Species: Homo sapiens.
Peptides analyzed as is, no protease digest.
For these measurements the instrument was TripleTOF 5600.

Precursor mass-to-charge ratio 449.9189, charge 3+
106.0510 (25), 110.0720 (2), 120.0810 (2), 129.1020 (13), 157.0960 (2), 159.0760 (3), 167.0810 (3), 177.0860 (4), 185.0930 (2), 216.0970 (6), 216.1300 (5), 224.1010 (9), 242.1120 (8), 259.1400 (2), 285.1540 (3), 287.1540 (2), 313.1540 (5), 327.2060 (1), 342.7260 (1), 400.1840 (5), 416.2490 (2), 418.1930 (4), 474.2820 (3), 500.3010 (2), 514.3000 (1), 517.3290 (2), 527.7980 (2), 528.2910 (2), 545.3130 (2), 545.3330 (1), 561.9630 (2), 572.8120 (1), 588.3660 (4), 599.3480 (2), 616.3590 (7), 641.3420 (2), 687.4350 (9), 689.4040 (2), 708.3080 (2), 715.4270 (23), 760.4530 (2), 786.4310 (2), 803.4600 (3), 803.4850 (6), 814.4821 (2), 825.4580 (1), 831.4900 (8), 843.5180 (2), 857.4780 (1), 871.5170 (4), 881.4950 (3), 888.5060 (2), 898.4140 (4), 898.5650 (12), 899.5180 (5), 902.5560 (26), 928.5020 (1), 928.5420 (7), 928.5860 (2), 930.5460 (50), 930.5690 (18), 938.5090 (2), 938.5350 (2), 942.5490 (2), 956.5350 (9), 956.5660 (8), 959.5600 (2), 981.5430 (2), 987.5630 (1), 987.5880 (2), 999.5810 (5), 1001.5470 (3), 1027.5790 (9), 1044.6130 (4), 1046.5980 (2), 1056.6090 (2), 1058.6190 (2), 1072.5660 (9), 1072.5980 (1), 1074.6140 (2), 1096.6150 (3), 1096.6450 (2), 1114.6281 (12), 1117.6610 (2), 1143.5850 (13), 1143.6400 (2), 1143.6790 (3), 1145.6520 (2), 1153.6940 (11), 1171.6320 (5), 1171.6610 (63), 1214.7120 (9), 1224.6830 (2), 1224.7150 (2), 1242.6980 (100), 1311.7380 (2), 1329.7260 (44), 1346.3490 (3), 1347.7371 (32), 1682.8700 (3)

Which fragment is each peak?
{"y1": 106.0510, "y2": 177.0860, "y5": 418.1930, "b2": 216.1300, "b6": 689.4040, "b7": 760.4530, "b8": 831.4900, "b8^2+": 416.2490, "b9": 930.5460, "b10^2+": 514.3000, "b11": 1114.6281, "b12": 1171.6610, "b13": 1242.6980, "y2-H2O": 159.0760, "y3-H2O": 216.0970, "y5-H2O": 400.1840, "b11-H2O": 1096.6150, "b13-H2O": 1224.6830, "a8": 803.4850, "a9": 902.5560, "precursor": 1347.7371, "int. PS-CO": 157.0960, "int. PS-H2O": 167.0810, "int. PS": 185.0930, "int. PSG-H2O": 224.1010, "int. PSG": 242.1120, "int. GLFR": 474.2820, "imm F": 120.0810}

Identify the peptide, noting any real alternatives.
SKGLFRAAVPSGAS
Estimated confidence: 0.99

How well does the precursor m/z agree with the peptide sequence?
The expected m/z is 449.9175, making the error +3.1 ppm.

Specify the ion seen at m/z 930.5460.
The m/z 930.5460 peak is b9, meaning the first 9 residues (SKGLFRAAV), charge 1+.